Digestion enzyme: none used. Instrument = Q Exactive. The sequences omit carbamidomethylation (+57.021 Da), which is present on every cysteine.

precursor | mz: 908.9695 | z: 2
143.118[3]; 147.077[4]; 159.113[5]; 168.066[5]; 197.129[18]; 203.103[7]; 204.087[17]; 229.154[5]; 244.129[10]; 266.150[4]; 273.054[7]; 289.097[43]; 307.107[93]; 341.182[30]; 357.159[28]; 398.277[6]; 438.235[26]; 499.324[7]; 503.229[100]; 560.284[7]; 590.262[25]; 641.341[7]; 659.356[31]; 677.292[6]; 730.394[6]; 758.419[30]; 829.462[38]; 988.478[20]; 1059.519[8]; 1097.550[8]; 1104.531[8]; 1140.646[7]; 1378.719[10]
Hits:
  VACTKVVAPTISSPVCQ (prob. 99%)
Chemical formula: C77H133N21O25S2
Mass error: +1.2 ppm
Intensity explained: 75%
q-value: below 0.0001
Protein match: Talin-1 (Tln1, P26039)
Location: 717-733
Taxon: Mus musculus
Neutral mass: 1815.924 Da
Fragment matches: y1 (147.077), y2 (307.107), y4 (503.229), y5 (590.262), y6 (677.292), y9 (988.478), y10 (1059.519), b5 (560.284), b6 (659.356), b7 (758.419), b8 (829.462), b11 (1140.646), y2-H2O (289.097), b6-H2O (641.341), a2 (143.118), internal PV (197.129), internal PVC (357.159), internal KVVA (398.277)